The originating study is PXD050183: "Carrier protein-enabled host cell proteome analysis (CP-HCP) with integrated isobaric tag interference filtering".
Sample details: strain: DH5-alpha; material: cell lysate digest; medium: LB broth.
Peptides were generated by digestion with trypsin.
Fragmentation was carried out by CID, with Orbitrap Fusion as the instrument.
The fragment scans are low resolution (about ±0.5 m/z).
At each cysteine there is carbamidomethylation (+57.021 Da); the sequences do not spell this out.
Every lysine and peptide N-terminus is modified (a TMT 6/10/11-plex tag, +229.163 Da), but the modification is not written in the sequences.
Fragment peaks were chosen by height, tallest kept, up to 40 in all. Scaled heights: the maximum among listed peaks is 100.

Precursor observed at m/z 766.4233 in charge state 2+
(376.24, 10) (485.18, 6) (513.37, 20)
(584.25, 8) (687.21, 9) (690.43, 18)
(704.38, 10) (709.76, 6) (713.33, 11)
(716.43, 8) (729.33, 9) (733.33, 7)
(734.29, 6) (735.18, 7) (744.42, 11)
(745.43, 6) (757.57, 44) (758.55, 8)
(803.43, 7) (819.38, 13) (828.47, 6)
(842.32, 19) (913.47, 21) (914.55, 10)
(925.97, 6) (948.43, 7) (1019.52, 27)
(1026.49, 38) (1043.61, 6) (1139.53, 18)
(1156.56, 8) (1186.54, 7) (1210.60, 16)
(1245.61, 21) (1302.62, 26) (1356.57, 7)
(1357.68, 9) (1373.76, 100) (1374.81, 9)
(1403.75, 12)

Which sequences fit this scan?
GPEAEEALIAFR
Probability: 0.99

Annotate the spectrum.
y3-NH3 (376.24), a3 (485.18), b3 (513.37), b4 (584.25), y6 (690.43), b5 (713.33), parent-H2O²⁺ (757.57), y7 (819.38), b6 (842.32), b7 (913.47), b7 M+1 (914.55), y8 (948.43), y9 (1019.52), b8 (1026.49), b9 (1139.53), b10 (1210.60), y11 (1245.61), b11 (1357.68)

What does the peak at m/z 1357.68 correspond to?
The peak at m/z 1357.68 is b11: the first 11 residues (GPEAEEALIAF), charge 1+.